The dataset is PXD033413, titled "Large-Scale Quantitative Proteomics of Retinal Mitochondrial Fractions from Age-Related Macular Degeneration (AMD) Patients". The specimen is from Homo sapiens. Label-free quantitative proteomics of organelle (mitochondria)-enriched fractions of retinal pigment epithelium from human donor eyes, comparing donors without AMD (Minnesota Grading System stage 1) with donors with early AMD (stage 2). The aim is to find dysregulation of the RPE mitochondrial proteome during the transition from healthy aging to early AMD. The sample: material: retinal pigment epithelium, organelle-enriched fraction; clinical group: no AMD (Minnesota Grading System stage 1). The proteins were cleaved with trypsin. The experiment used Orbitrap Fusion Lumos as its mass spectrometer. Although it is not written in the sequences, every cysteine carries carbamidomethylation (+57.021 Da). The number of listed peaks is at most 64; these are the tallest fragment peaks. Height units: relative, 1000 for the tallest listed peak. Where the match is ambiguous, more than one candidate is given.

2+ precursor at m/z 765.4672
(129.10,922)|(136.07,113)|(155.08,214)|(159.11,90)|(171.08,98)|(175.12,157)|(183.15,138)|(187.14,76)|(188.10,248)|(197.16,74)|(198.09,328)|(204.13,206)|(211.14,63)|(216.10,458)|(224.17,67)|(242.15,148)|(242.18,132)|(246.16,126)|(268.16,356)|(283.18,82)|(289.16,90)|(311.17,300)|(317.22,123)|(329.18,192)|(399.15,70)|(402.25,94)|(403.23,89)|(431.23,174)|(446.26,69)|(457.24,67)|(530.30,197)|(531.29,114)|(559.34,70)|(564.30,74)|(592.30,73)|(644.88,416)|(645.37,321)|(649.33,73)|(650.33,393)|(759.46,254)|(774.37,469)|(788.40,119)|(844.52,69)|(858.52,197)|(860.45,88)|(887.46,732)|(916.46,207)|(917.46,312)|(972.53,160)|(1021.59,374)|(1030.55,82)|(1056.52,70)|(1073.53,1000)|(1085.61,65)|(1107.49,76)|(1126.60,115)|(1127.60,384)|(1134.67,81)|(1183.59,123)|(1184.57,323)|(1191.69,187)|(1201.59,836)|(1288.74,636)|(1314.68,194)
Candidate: KIPGIYVLSLEIGK
Posterior probability: 99%
PTMs: none
Monoisotopic mass: 1528.9229 Da
Error: -2.0 ppm
Intensity explained: 32%
Cleavages seen: 10 of 13
Taxon: Homo sapiens
Order not shown by the fragments: K1-I2, L8-S9, G13-K14
Marked peaks:
(129.10,922) [y1-H2O]|(136.07,113) [immonium Y]|(155.08,214) [?]|(159.11,90) [?]|(171.08,98) [?]|(175.12,157) [?]|(183.15,138) [?]|(187.14,76) [?]|(188.10,248) [?]|(197.16,74) [?]|(198.09,328) [?]|(204.13,206) [y2]|(211.14,63) [?]|(216.10,458) [?]|(224.17,67) [b2-H2O]|(242.15,148) [?]|(242.18,132) [b2]|(246.16,126) [?]|(268.16,356) [internal IPG]|(283.18,82) [?]|(289.16,90) [?]|(311.17,300) [?]|(317.22,123) [y3]|(329.18,192) [?]|(399.15,70) [?]|(402.25,94) [?]|(403.23,89) [?]|(431.23,174) [internal PGIY]|(446.26,69) [y4]|(457.24,67) [?]|(530.30,197) [internal PGIYV]|(531.29,114) [?]|(559.34,70) [y5]|(564.30,74) [?]|(592.30,73) [?]|(644.88,416) [y12++]|(645.37,321) [?]|(649.33,73) [?]|(650.33,393) [?]|(759.46,254) [y7]|(774.37,469) [?]|(788.40,119) [?]|(844.52,69) [?]|(858.52,197) [y8]|(860.45,88) [?]|(887.46,732) [?]|(916.46,207) [?]|(917.46,312) [?]|(972.53,160) [?]|(1021.59,374) [y9]|(1030.55,82) [?]|(1056.52,70) [?]|(1073.53,1000) [?]|(1085.61,65) [?]|(1107.49,76) [?]|(1126.60,115) [?]|(1127.60,384) [?]|(1134.67,81) [y10]|(1183.59,123) [?]|(1184.57,323) [?]|(1191.69,187) [y11]|(1201.59,836) [?]|(1288.74,636) [y12]|(1314.68,194) [?]
Further peaks fit a co-eluting peptide: NTIQWLENELNR [z=2] - 175.12 y1, 216.10 b2, 289.16 y2, 329.18 b3, 402.25 y3, 457.24 b4, 774.37 y6, 887.46 y7, 1073.53 y8, 1201.59 y9, 1314.68 y10